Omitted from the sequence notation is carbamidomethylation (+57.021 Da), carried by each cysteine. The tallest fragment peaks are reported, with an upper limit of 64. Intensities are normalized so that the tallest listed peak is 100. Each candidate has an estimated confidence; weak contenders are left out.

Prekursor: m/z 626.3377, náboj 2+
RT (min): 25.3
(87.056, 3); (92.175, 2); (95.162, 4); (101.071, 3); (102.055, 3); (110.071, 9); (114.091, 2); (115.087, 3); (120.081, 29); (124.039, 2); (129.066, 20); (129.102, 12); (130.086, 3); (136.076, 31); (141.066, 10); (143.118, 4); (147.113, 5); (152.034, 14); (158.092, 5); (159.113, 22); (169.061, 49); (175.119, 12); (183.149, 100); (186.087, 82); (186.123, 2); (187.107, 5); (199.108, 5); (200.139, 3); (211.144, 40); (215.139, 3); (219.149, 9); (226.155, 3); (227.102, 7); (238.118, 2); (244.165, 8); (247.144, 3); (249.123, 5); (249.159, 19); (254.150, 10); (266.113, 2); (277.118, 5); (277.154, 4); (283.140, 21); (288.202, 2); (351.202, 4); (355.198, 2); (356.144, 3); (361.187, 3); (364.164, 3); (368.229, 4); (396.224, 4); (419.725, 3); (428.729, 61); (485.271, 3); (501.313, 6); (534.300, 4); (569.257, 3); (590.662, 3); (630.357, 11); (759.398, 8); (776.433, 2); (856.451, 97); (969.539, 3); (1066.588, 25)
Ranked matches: {"GQPLPEENVLR": 0.99}
Matched intensity: 67%; Backbone bonds with an ion: 8 of 10; Protein: Chaperone SurA (surA, B6EL50); Protein positions: 59-69
Labelled peaks: 87.056 (immonium N); 101.071 (immonium Q); 102.055 (immonium E); 158.092 (a2); 169.061 (b2-NH3); 175.119 (y1); 183.149 (int(PL-CO)); 186.087 (b2); 199.108 (int(PE-CO)); 211.144 (int(PL)); 227.102 (int(PE)); 266.113 (b3-NH3); 283.140 (b3); 288.202 (y2); 356.144 (int(PEE)); 368.229 (a4); 396.224 (b4); 419.725 (y7-H2O^2+); 428.729 (y7^2+); 485.271 (y8^2+); 501.313 (y4); 569.257 (int(PEENV)); 630.357 (y5); 759.398 (y6); 856.451 (y7); 969.539 (y8); 1066.588 (y9)

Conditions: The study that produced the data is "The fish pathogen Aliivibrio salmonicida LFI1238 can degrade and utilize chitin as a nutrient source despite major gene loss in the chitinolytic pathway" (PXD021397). Origin (species): Aliivibrio salmonicida LFI1238. Experimental condition: strain: LFI1238; medium: minimal medium with 1% beta-chitin as sole carbon source; time: mid-exponential phase. enzyme=trypsin. The measurements used Q Exactive as the mass spectrometer and HCD for fragmentation.